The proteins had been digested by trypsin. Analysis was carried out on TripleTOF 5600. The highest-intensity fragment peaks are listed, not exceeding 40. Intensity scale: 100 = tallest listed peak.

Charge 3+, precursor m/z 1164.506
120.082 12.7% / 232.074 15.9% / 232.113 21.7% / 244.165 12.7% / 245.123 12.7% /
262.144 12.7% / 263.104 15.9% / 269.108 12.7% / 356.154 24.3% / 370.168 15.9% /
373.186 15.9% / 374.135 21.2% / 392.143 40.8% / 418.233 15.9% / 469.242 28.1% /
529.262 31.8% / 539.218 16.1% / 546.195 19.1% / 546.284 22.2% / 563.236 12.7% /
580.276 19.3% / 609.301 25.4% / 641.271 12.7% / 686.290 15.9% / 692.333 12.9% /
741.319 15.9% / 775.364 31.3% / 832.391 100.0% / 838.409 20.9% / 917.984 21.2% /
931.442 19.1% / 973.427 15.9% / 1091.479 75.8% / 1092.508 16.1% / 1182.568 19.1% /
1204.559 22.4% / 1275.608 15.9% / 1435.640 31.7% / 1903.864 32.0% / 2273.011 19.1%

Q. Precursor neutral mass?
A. Multiplying (m/z − 1.00728) by 3 gives a neutral mass of 3490.496 Da.

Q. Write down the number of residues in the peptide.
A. A total of 32 residues.

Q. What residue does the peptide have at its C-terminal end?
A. K, that is, lysine.

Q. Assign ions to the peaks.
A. 120.082: immonium F | 232.074: int C[Carbamidomethyl]A | 262.144: y2 | 263.104: b2 | 374.135: b3-H2O | 392.143: b3 | 418.233: y4 | 469.242: int PGSNL | 529.262: y5-NH3 | 539.218: b4 | 546.284: y5 | 686.290: b5 | 775.364: y7 | 832.391: y8 | 931.442: y9 | 1091.479: y10 | 1204.559: y11 | 1275.608: y12 | 1435.640: y13 | 1903.864: y18 | 2273.011: y22

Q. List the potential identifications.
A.
1. FDEFFSQSC[Carbamidomethyl]APGSQPGSNLC[Carbamidomethyl]ALC[Carbamidomethyl]VGNDQGVDK [almost certain]